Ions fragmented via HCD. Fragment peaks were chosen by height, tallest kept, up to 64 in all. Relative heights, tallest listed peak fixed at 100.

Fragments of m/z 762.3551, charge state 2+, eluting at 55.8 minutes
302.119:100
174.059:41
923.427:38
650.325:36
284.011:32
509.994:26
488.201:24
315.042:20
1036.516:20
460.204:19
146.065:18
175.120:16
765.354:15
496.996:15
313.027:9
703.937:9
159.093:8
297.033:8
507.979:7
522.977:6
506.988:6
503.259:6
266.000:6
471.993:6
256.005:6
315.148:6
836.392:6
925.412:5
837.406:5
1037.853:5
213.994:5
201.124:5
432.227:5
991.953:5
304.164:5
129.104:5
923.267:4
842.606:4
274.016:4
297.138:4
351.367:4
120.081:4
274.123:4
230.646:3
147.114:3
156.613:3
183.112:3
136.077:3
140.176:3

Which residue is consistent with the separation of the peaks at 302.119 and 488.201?
Gap of 186.082 observed, consistent with residue mass 186.079 for tryptophan (W).

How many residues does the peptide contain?
Length: 12 residues.

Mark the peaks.
302.119 -> b2 | 174.059 -> b1 | 923.427 -> y8 | 650.325 -> y5 | 488.201 -> b3 | 1036.516 -> y9 | 460.204 -> a3 | 146.065 -> a1 | 175.120 -> y1 | 765.354 -> y6 | 159.093 -> Imm-W | 503.259 -> y4 | 315.148 -> int. QW | 836.392 -> y7 | 201.124 -> int. LS | 432.227 -> y3 | 304.164 -> y2 | 120.081 -> Imm-F | 274.123 -> a2 | 183.112 -> int. LS-H2O

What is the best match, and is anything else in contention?
[+42.0106]-MQWLSADFAQER
Chance of being right: 99%

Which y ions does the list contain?
y1, y2, y3, y4, y5, y6, y7, y8 and y9.

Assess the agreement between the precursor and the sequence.
Against the calculated m/z of 762.3510, the error is +5.4 ppm.

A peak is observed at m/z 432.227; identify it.
You are looking at y3 at m/z 432.227, which corresponds to the last 3 residues (QER), charge 1+.